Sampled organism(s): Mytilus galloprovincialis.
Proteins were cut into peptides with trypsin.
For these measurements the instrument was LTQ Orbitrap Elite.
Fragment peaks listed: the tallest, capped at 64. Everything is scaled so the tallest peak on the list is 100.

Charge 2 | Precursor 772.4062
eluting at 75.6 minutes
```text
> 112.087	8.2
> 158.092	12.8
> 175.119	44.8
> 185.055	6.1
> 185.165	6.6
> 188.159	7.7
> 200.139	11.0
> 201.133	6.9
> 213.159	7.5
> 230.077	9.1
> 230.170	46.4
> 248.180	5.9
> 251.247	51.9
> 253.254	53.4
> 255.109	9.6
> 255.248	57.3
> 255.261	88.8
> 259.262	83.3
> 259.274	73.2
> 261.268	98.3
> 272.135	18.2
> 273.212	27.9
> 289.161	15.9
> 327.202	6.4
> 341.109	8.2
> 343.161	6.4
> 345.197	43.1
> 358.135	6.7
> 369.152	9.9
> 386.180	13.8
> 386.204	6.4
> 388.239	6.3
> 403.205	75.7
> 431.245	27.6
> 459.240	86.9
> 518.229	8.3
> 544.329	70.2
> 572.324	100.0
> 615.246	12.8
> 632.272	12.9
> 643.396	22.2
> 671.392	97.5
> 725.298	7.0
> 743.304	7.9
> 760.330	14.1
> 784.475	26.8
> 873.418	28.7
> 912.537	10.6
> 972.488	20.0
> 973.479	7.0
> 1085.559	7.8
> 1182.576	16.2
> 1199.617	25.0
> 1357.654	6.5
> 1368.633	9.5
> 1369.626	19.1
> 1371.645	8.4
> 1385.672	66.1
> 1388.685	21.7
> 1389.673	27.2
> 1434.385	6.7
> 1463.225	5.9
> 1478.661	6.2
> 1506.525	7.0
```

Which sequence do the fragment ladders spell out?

For the precursor at m/z 772.4062 in charge state 2+, the neutral mass is 1542.798 Da.

y ions: C-terminus first, starting mass water plus a proton (19.018):
y1 175.119: +156.101 = R
y2 289.161: +114.042 = N
y3 403.205: +114.044 = N
y4 518.229: +115.024 = D
y5 632.272: +114.043 = N
y6 760.330: +128.058 = Q
y7 873.418: +113.088 = L/I
y8 972.488: +99.070 = V
y9 1085.559: +113.071 = L/I
y10 1199.617: +114.058 = N
Remaining mass between the last y ion and MH+: 344.19 = possibly D, after taking off the terminal +229.16

b series (read from the N-terminus; start 1.007, a proton):
b1 345.197: +344.190 = possibly D, after taking off the terminal +229.16
b2 459.240: +114.043 = N
b3 572.324: +113.084 = L/I
b4 671.392: +99.068 = V
b5 784.475: +113.083 = L/I
b6 912.537: +128.062 = Q

Combined: [344.190]NLVLQNDNNR. These steps give only the mass of each gap. L is written for L/I.

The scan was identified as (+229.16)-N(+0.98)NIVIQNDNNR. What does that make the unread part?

344.190: (+229.16)-N(+0.98), 344.190 by calculation
Total: 1542.795 Da calculated, 1542.798 Da from the precursor.

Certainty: very strong, 99%
Peaks accounted for:
y1	175.119
y2	289.161
y3	403.205
y4	518.229
y5	632.272
y6	760.330
y7	873.418
y8	972.488
y9	1085.559
y10	1199.617
b1	345.197
b2	459.240
b3	572.324
b4	671.392
b5	784.475
b6	912.537
y1-NH3	158.092
y2-NH3	272.135
y3-NH3	386.180
y5-NH3	615.246
y6-NH3	743.304
y10-NH3	1182.576
a2	431.245
a3	544.329
a4	643.396
int. IV-CO	185.165
int. IV	213.159
int. ND	230.077
int. NIV	327.202
int. QND	358.135
Imm-R-NH3	112.087
tag ion	230.170